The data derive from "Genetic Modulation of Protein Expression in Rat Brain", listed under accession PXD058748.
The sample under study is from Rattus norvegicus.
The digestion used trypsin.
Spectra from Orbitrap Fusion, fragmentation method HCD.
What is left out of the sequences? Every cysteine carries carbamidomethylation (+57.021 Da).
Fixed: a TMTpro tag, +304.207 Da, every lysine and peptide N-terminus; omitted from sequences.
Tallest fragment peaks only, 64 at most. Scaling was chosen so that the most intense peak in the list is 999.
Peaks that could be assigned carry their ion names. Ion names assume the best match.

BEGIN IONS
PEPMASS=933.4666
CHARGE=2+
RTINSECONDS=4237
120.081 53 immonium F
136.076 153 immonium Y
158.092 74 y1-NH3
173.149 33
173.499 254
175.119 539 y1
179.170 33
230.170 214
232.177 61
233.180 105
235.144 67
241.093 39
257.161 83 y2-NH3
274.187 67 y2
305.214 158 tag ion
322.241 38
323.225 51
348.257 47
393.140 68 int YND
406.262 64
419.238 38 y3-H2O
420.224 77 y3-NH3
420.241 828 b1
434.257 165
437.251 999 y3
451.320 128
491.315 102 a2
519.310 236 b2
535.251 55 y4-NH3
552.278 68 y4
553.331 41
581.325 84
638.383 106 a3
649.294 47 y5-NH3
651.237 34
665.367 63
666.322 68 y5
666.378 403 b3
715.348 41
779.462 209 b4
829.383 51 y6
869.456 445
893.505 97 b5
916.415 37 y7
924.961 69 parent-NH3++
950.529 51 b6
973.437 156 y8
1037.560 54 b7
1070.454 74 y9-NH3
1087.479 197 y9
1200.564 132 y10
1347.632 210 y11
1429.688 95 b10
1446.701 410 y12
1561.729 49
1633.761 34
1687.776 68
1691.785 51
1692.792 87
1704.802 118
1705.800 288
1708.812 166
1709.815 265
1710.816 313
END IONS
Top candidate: DVFLNGSYNDYVR 99%
Error: -5.0 ppm; Measured neutral mass: 1864.919 Da; Residues whose order the peaks leave open: none